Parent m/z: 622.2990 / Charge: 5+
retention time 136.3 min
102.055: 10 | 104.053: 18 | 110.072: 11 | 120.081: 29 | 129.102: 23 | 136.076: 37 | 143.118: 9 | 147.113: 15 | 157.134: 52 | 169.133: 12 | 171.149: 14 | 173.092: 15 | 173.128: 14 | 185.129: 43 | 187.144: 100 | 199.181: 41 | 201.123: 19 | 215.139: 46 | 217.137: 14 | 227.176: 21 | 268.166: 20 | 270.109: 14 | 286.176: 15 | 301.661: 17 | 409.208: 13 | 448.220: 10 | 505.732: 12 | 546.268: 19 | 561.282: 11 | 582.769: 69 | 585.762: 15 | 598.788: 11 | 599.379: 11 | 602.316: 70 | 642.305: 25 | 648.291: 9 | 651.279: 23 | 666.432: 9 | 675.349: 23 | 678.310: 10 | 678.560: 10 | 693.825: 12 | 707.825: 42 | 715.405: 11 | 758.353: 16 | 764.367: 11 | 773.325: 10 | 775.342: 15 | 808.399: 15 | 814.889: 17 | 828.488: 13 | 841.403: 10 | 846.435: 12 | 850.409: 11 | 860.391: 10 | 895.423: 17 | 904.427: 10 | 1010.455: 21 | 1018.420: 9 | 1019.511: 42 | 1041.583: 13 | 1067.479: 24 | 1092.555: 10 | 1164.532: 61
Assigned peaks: y1 +K = 147.113, y3 +FD = 409.208, y4 +H = 546.268, y6 +VY = 808.399, y7 +S = 895.423, y7++ = 448.220, y8 +N[Deamidated] = 1010.455, y8++ = 505.732, y9 +G = 1067.479, y10 +P = 1164.532, y10++ = 582.769, y11++ +M = 648.291, b2 +LA = 185.129, b3 +T = 286.176, b15++ = 850.409, y1-H2O = 129.102, b3-H2O = 268.166, b15-H2O++ = 841.403, a2 = 157.134, int(PGN[Deamidated]) = 270.109, immonium E = 102.055, immonium M = 104.053, immonium H = 110.072, immonium F = 120.081, immonium Y = 136.076
Putative IDs:
- LATLMSTEEGRPHFELMPGN[Deamidated]SVYHFDK (90%)
Theoretical neutral mass: 3106.4528 Da; Intensity explained: 42%; Bond coverage: 12 of 26; Protein: Histone-lysine N-methyltransferase SETD7 (SETD7, Q8WTS6); Neutral mass: 3106.459 Da

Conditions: Species: Homo sapiens. Recorded for this sample: material: prostate tissue, FFPE radical prostatectomy; extract: whole cell protein extract, FASP digest; method: super-SILAC spike-in, SAX fractionation, Q Exactive. Enzyme used for proteolysis: trypsin. Peptide fragmentation: HCD.